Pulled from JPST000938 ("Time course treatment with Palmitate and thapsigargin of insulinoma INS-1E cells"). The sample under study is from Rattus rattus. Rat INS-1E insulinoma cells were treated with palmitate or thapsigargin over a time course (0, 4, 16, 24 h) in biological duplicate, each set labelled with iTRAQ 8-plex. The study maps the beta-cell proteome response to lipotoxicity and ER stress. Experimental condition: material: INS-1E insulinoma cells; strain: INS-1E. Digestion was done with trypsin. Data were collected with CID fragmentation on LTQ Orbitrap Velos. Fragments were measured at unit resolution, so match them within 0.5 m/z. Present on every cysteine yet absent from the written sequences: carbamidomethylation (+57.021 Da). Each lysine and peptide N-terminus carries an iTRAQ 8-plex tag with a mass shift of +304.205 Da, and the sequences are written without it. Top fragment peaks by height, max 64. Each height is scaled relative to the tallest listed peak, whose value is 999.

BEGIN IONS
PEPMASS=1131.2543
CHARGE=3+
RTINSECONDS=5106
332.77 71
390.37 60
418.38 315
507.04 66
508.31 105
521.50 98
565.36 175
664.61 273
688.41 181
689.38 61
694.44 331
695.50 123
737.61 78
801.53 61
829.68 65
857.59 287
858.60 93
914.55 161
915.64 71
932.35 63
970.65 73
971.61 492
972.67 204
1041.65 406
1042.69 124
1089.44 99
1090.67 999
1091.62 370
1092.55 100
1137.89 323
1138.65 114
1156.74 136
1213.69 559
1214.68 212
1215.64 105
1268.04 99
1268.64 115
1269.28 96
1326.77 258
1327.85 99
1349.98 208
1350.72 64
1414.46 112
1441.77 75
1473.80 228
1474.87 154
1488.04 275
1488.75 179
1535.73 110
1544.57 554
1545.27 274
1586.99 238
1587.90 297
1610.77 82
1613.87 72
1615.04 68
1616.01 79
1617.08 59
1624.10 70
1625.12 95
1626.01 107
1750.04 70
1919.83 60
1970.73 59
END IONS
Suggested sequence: LFEYGGFPPESNYLFLGDYVDRGK (confident)
Chemical formula: C146[13C]14H231N35[15N]2O44
Theoretical neutral mass: 3390.7386 Da
Matched intensity: 60%
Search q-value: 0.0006
Ion assignments:
y3++: 332.77
b1: 418.38
y2: 508.31
y6++: 521.50
b2: 565.36
y3: 664.61
y15-H2O+++ or y15-NH3+++: 688.41
b3: 694.44
b3 isotope: 695.50
y10++: 737.61
b4: 857.59
b4 isotope: 858.60
b5: 914.55
b5 isotope: 915.64
b6: 971.61
b6 isotope: 972.67
y6: 1041.65
y6 isotope: 1042.69
y16++: 1089.44
y17++: 1137.89
y7: 1156.74
y8: 1213.69
y8 isotope: 1214.68
y20++: 1268.64
y9: 1326.77
y9 isotope: 1327.85
y21++: 1349.98
y22++: 1414.46
b10: 1441.77
y10: 1473.80
y10 isotope: 1474.87
y23++: 1488.04
y11: 1586.99
y12: 1750.04